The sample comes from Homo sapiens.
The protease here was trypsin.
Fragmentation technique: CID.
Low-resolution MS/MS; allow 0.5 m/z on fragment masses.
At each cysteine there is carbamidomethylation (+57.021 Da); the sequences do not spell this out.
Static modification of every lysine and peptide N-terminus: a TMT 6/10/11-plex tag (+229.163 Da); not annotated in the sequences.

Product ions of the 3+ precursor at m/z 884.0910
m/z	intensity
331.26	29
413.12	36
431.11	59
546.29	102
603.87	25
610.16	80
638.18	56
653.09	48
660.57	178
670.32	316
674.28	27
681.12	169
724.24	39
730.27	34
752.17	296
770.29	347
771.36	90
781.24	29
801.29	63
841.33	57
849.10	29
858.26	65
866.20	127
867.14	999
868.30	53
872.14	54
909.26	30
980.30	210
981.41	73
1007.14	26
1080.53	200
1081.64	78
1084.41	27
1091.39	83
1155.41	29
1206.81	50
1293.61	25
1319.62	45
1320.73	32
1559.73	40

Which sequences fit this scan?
{"EENQAGPEATTSDPQDLDM[+15.9949]K": "99%"}

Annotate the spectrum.
- y7++, 546.29
- y8++, 603.87
- y3+, 638.18
- b11-H2O++, 670.32
- b4+, 730.27
- b5+, 801.29
- b6-NH3+, 841.33
- b6+, 858.26
- y5+, 866.20
- b8+, 1084.41
- y7+, 1091.39
- b9+, 1155.41
- y9+, 1293.61
- b13+, 1559.73

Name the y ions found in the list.
y3, y5, y7, y8 and y9.

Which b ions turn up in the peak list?
b4, b5, b6, b8, b9 and b13.